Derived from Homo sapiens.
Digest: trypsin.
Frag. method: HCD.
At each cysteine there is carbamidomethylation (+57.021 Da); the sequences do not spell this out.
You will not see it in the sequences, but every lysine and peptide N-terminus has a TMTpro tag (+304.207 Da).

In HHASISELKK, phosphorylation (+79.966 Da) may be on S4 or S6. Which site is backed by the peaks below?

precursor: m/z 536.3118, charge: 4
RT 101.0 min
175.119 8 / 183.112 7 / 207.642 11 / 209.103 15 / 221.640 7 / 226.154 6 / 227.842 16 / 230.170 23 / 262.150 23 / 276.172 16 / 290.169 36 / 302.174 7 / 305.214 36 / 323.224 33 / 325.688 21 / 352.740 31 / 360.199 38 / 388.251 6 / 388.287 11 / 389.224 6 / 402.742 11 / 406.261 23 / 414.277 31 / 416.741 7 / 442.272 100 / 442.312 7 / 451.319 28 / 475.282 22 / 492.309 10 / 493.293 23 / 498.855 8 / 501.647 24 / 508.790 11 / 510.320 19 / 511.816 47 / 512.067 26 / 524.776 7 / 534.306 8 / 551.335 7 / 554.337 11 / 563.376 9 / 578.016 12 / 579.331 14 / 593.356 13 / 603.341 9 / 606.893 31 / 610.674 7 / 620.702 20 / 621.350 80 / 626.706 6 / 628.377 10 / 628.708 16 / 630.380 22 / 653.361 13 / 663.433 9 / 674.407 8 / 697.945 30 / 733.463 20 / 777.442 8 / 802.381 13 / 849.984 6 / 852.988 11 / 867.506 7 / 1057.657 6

Putting the modification on S4 matches y5^2 at 606.893 and y6^2 at 663.433; putting it on S6 does not. Site: S4. Peptide: HHAS(+79.97)ISELKK.

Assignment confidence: near certain, 99%
Fragment ions:
451.319 y1
442.312 y2^2
498.855 y3^2
563.376 y4^2
606.893 y5^2
663.433 y6^2
442.272 b1
221.640 b1^2
579.331 b2
290.169 b2^2
325.688 b3^2
697.945 y7-H3PO4^2
733.463 y8-H3PO4^2
360.199 b4-H3PO4^2
416.741 b5-H3PO4^2
524.776 b7-H3PO4^2
414.277 a1
551.335 a2
511.816 p-H3PO4^4
305.214 intact tag
512.067 p-H3PO4^4+i